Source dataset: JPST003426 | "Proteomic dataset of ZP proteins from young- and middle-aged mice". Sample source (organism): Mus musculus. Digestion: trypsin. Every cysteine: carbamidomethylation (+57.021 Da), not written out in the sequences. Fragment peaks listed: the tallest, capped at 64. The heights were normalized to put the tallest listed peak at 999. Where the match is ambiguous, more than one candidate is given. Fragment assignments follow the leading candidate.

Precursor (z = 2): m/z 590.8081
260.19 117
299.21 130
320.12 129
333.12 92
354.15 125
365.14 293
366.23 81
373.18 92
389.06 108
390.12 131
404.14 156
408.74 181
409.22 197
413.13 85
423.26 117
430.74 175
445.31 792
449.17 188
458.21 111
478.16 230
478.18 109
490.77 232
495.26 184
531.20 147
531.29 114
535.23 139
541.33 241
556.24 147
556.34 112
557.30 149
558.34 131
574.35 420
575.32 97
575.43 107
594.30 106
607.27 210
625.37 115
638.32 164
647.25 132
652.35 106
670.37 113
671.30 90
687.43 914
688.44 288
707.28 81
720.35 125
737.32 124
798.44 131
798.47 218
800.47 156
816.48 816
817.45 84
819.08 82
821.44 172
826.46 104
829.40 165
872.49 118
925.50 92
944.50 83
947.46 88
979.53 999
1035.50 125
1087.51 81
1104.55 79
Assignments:
  260.19 y2
  445.31 y4
  574.35 y5
  687.43 y6
  816.48 y7
  408.74 y7++
  979.53 y8
  365.14 b3
  607.27 b5
  556.34 y5-H2O
  798.47 y7-H2O
  299.21 int GKI
  535.23 int YELE
Peptide: SNYELEGKIK
P(correct): 99%
PTMs: none; Order not shown by the fragments: S1-N2, G7-K8, I9-K10